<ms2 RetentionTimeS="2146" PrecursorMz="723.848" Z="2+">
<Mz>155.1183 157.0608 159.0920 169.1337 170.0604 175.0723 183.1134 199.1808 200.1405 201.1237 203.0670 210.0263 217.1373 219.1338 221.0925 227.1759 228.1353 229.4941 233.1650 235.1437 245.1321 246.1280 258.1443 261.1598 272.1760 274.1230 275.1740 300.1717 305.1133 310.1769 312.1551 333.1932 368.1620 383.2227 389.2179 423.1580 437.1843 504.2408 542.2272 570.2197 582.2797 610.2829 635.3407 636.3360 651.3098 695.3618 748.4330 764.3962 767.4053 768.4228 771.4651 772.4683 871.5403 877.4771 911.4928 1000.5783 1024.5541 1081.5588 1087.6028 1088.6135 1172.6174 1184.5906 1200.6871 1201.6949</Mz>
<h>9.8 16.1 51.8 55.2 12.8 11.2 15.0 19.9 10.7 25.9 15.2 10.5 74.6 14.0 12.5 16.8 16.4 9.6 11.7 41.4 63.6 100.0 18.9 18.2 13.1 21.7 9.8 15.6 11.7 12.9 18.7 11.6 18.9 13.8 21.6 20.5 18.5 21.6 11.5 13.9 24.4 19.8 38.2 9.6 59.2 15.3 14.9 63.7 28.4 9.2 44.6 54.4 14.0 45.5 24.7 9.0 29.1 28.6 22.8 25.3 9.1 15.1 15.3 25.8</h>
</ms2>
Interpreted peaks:
- y2 +QK, 275.17
- y3 +N, 389.22
- y4 +D, 504.24
- y5 +F, 651.31
- y6 +L, 764.40
- y7 +I, 877.48
- y8 +F, 1024.55
- y9 +G, 1081.56
- b2 +SD, 203.07
- b4 +YG, 423.16
- b5 +F, 570.22
- y2-NH3, 258.14
- a2, 175.07
- a5, 542.23
- internal YGF, 368.16
Match: SDYGFILFDNQK
Probability correct: 0.99
Modified residues: none
Chemical formula: C67H95N15O21
Calculated mass: 1445.6827 Da
Matched intensity: 25%
Bonds covered: 9 of 11
Precursor neutral mass: 1445.681 Da
Residues whose order the peaks leave open: S1-D2, Q11-K12

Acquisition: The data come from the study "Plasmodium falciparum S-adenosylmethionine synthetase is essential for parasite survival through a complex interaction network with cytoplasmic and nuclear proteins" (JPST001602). Recorded for this sample: organism: Plasmodium falciparum; strain: NF54; extract: streptavidin pull-down of biotinylated proteins; method: nanoLC-MS/MS Orbitrap Exploris 480 DDA positive mode. Proteins were subjected to digestion with trypsin. The method of fragmentation was HCD.